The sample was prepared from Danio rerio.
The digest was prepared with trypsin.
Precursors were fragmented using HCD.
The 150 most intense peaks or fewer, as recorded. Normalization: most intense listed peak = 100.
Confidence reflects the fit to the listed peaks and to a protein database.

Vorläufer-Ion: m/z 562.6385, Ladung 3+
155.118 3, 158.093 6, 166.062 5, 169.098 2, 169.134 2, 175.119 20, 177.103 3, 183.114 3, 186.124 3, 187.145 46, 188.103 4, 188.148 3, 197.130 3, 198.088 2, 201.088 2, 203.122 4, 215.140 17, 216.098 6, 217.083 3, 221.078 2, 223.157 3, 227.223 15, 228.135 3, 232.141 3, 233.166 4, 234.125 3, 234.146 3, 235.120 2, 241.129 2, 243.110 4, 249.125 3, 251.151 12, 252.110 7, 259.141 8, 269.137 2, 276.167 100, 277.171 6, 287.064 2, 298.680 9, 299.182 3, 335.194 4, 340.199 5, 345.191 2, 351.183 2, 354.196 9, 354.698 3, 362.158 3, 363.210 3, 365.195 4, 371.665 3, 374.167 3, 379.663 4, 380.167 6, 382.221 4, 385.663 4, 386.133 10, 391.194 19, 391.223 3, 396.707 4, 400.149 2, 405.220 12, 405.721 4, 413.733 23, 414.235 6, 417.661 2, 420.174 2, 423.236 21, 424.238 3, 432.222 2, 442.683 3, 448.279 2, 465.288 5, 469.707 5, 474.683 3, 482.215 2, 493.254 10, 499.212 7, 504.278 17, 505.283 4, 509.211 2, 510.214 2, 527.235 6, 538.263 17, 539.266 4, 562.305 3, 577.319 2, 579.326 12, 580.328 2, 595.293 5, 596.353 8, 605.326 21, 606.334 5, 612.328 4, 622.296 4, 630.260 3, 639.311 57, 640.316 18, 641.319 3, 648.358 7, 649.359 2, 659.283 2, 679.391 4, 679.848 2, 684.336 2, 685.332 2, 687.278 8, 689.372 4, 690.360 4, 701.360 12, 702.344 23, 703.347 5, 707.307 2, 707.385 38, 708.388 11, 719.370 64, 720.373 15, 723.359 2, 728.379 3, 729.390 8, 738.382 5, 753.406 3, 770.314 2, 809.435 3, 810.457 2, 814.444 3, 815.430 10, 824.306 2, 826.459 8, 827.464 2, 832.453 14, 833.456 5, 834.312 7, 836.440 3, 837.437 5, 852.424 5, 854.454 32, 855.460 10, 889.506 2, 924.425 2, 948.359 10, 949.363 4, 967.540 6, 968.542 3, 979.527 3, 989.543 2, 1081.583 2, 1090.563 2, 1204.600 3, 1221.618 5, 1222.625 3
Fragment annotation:
175.119,y1 +R
276.167,y2 +T
391.194,y3 +D
504.278,y4 +L
605.326,y5 +T
719.370,y6 +N
832.453,y7 +L
979.527,y8 +F
1221.618,y10 +NQ
679.848,y11^2 +H
215.140,b2 +TL
579.326,b5 +IHN
707.385,b6 +Q
354.196,b6^2
854.454,b7 +F
967.540,b8 +L
1081.583,b9 +N
648.358,b11^2 +TL
158.093,y1-NH3
259.141,y2-NH3
374.167,y3-NH3
701.360,y6-H2O
702.344,y6-NH3
351.183,y6-H2O^2
814.444,y7-H2O
815.430,y7-NH3
1090.563,y9-NH3
1204.600,y10-NH3
197.130,b2-H2O
689.372,b6-H2O
690.360,b6-NH3
345.191,b6-H2O^2
836.440,b7-H2O
187.145,a2
679.391,a6
826.459,a7
188.103,NT-CO internal
198.088,NT-H2O internal
216.098,NT internal
217.083,DT internal
223.157,IH-CO internal
228.135,LN internal
251.151,IH internal
252.110,HN internal
365.195,IHN internal
380.167,HNQ internal
493.254,IHNQ internal
527.235,HNQF internal
188.148,a2 13C
277.171,y2 13C
354.698,b6^2 13C
505.283,y4 13C
580.328,b5 13C
606.334,y5 13C
703.347,y6-NH3 13C
708.388,b6 13C
720.373,y6 13C
827.464,a7 13C
833.456,y7 13C
855.460,b7 13C
968.542,b8 13C
1222.625,y10 13C
First choice: TLIHNQFLNTLDTR [confident]
Formula: C74H120N22O23; Matched intensity: 60%; Bonds covered: 12 of 13; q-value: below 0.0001; Observed mass: 1684.894 Da
Likely also present: NQEHLATELAELTSK (3+, m/z 561.96): y2 234.146, b2 243.110, y3 335.194, y4 448.279, b4 509.211, y5 577.319, b5 622.296